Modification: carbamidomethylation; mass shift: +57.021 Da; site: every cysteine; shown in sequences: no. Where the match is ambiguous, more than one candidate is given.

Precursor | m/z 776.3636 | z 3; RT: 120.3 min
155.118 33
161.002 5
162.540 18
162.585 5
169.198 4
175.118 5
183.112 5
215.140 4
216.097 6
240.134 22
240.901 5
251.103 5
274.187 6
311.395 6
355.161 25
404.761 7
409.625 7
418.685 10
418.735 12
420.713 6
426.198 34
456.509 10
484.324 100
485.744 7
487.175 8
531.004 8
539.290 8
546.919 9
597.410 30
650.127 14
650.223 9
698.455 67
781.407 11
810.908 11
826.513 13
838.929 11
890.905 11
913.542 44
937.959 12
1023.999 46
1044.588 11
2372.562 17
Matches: {"S[+79.9663]IGDAQDMKEQMSQTLPIRV": 0.99}
Mods: phosphorylation on S1
Calculated mass: 2326.0698 Da
Precursor mass error: -0.4 ppm
Bonds covered: 8 of 19
Explained peaks:
y2: 274.19
y4: 484.32
y5: 597.41
y6: 698.46
y7: 826.51
y8: 913.54
y9: 1044.59
y18²⁺: 1024.00
b2-H3PO4: 183.11
b3-H3PO4: 240.13
b4-H3PO4: 355.16
b5-H3PO4: 426.20
internal TL: 215.14
internal SQ: 216.10

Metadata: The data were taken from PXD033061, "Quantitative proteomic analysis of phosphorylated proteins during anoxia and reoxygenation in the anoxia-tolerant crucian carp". Organism: Carassius carassius. Conditions of this sample: material: brain; extract: phosphopeptides (TiO2 enrichment). Protease used: trypsin. Instrument | Q Exactive.